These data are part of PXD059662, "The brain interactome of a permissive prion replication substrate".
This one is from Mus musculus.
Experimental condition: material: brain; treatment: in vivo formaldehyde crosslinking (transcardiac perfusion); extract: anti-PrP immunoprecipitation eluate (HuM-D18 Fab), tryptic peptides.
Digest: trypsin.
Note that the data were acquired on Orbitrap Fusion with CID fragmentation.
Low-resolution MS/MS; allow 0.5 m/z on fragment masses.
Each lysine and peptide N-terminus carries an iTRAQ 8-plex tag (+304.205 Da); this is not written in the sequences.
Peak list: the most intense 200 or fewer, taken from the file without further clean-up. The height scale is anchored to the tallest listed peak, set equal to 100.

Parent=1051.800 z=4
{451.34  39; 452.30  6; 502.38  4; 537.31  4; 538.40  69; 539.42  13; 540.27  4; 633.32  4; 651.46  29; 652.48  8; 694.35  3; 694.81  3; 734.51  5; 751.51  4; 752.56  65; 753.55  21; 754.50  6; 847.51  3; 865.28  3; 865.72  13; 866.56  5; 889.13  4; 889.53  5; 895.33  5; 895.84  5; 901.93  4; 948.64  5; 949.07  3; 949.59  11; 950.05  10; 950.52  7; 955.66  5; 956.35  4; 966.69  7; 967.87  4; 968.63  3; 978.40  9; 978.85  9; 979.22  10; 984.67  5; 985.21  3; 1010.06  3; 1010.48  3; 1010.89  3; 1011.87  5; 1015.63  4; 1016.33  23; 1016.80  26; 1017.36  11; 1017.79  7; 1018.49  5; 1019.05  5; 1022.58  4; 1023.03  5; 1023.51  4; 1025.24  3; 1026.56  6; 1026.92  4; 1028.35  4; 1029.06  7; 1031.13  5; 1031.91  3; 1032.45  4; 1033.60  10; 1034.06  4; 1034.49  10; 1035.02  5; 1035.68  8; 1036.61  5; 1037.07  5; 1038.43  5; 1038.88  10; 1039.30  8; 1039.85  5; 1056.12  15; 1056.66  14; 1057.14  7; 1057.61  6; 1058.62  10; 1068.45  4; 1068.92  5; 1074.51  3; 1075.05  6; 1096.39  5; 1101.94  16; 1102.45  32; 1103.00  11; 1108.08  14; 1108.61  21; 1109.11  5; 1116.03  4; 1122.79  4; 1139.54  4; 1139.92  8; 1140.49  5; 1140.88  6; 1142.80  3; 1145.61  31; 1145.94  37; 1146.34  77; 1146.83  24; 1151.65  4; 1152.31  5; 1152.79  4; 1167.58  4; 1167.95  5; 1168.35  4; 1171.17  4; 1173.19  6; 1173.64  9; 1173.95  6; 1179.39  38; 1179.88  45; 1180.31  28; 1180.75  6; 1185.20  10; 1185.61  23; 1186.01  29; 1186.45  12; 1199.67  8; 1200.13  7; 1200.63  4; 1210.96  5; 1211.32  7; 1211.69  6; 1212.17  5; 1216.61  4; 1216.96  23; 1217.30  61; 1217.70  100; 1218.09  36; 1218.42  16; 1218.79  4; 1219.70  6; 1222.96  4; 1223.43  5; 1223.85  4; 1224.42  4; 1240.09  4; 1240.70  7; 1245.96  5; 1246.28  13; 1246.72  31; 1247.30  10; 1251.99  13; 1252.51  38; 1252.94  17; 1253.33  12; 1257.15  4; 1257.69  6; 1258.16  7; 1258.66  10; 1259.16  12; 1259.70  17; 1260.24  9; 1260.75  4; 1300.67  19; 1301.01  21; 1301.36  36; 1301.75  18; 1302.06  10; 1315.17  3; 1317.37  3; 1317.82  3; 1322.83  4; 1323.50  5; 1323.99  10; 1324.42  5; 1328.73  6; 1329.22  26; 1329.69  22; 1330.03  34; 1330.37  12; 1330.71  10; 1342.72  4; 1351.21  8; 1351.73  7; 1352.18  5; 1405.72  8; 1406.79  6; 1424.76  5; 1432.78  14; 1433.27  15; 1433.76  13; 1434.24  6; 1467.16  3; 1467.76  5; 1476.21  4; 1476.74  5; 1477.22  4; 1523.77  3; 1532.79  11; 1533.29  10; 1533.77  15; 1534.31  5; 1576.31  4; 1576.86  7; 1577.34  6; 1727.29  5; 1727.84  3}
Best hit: ALQSGNSQESVTEQDSKDSTYSLSSTLTLSK 90%
Formula: C156[13C]21H295N46[15N]3O67 | Calculated mass: 4203.1798 Da | Matched intensity: 17% | Bond coverage: 13 of 30 | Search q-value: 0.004
Peaks accounted for: [(451.34, "y1"), (452.30, "y1 isotope"), (538.40, "y2"), (539.42, "y2 isotope"), (651.46, "y3"), (652.48, "y3 isotope"), (752.56, "y4"), (753.55, "y4 isotope"), (865.72, "y5"), (866.56, "y5 isotope"), (949.59, "y6-NH3"), (966.69, "y6"), (967.87, "y6 isotope"), (1199.67, "b17 2+"), (1219.70, "b9"), (1301.01, "b19 2+"), (1351.21, "b20 2+"), (1405.72, "b11"), (1406.79, "b11 isotope"), (1432.78, "b21 2+"), (1532.79, "b23 2+")]